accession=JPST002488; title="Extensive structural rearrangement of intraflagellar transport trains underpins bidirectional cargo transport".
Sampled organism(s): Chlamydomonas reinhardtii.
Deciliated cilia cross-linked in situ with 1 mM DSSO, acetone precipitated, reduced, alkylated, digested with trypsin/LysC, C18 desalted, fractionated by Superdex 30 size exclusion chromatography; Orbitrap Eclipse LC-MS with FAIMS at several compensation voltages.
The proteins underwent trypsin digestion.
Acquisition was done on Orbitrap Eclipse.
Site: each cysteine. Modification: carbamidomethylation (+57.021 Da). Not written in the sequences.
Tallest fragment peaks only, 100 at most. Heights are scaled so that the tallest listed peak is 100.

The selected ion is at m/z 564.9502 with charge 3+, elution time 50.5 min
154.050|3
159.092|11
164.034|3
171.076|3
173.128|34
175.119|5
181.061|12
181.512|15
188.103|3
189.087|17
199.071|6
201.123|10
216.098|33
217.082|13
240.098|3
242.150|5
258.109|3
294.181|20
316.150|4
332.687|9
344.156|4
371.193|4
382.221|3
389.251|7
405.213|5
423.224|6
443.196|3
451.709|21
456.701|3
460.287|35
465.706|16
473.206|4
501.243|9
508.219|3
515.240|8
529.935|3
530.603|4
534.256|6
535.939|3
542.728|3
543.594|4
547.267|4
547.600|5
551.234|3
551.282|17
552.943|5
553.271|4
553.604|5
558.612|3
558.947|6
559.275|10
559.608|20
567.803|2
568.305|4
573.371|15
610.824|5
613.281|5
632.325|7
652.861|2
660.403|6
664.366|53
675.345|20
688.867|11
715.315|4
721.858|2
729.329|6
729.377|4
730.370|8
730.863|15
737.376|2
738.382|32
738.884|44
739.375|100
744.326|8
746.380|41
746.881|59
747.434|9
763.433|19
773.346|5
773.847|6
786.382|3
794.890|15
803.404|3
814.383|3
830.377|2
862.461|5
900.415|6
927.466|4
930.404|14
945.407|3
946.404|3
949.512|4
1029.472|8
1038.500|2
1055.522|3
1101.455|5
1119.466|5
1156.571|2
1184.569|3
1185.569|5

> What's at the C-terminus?
The residue is lysine (K).

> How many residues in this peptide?
13 residues in total.

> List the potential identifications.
{"SQQERDWVLQEFK": 0.99}

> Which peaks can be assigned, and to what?
159.092 is imm(W), 188.103 is a2+, 199.071 is b2-NH3+, 216.098 is b2+, 240.098 is int. QE-H2O, 242.150 is int. LQ, 258.109 is int. QE, 294.181 is y2+, 332.687 is y5++, 344.156 is b3+, 371.193 is int. LQE, 382.221 is y6++, 405.213 is y3-H2O+, 423.224 is y3+, 456.701 is b7-H2O++, 465.706 is b7++, 515.240 is b8++, 534.256 is y4-NH3+, 535.939 is y12+++, 551.282 is y4+, 558.947 is prec-H2O+++, 559.275 is prec-NH3+++, 610.824 is y9++, 664.366 is y5+, 675.345 is y10++, 730.370 is y11-H2O++, 730.863 is y11-NH3++, 739.375 is y11++, 744.326 is b6+, 763.433 is y6+, 794.890 is y12-NH3++, 803.404 is y12++, 930.404 is b7+, 949.512 is y7+, 1029.472 is b8+